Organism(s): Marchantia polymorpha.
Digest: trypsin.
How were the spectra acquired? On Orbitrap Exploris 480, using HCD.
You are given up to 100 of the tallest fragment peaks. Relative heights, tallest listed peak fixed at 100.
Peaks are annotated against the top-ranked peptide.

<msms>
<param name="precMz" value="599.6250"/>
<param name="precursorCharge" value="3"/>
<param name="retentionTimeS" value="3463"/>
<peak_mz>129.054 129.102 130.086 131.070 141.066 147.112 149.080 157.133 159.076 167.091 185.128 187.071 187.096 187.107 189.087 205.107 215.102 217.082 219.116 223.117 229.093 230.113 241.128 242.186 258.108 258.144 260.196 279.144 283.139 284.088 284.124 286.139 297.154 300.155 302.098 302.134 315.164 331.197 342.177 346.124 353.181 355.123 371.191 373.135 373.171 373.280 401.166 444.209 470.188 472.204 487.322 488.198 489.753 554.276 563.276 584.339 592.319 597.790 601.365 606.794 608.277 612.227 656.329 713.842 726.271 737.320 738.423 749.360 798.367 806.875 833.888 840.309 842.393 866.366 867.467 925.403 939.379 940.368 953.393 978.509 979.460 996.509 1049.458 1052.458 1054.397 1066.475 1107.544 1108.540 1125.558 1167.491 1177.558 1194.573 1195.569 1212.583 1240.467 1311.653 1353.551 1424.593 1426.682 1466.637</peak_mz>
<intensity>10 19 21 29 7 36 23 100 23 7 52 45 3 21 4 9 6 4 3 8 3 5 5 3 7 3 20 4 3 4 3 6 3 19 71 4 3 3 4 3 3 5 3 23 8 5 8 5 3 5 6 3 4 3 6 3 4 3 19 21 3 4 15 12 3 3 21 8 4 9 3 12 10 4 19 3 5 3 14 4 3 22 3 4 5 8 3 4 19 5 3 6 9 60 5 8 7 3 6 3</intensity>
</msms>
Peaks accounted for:
| m/z | ion |
|---|---|
| 147.112 | y1 |
| 260.196 | y2 |
| 373.280 | y3 |
| 487.322 | y4 |
| 601.365 | y5 |
| 738.423 | y6 |
| 867.467 | y7 |
| 996.509 | y8 |
| 1125.558 | y9 |
| 563.276 | y9²⁺ |
| 1212.583 | y10 |
| 606.794 | y10²⁺ |
| 1311.653 | y11 |
| 656.329 | y11²⁺ |
| 1426.682 | y12 |
| 713.842 | y12²⁺ |
| 749.360 | y13²⁺ |
| 806.875 | y14²⁺ |
| 842.393 | y15²⁺ |
| 185.128 | b2 |
| 300.155 | b3 |
| 371.191 | b4 |
| 1424.593 | b13 |
| 129.102 | y1-H2O |
| 130.086 | y1-NH3 |
| 242.186 | y2-H2O |
| 584.339 | y5-NH3 |
| 489.753 | y8-H2O²⁺ |
| 1107.544 | y9-H2O |
| 554.276 | y9-H2O²⁺ |
| 1194.573 | y10-H2O |
| 597.790 | y10-H2O²⁺ |
| 798.367 | y14-NH3²⁺ |
| 353.181 | b4-H2O |
| 157.133 | a2 |
| 159.076 | int(AD-CO) |
| 187.071 | int(AD) |
| 187.107 | int(VS) |
| 189.087 | int(SE-CO) |
| 215.102 | int(DV) |
| 217.082 | int(SE) |
| 229.093 | int(NN) |
| 258.108 | int(ADA) |
| 284.124 | int(DVS-H2O) |
| 286.139 | int(ADV) |
| 302.098 | int(DAD) |
| 302.134 | int(DVS) |
| 342.177 | int(NNL) |
| 346.124 | int(SEE) |
| 373.135 | int(ADAD) |
| 373.171 | int(ADVS) |
| 401.166 | int(DADV) |
Leading candidate: LADADVSEEEHNNLLK
Est. probability: 99%
Competing matches: nothing close
Calculated mass: 1795.8588 Da
Intensity explained: 75%
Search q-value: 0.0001
Measured neutral mass: 1795.853 Da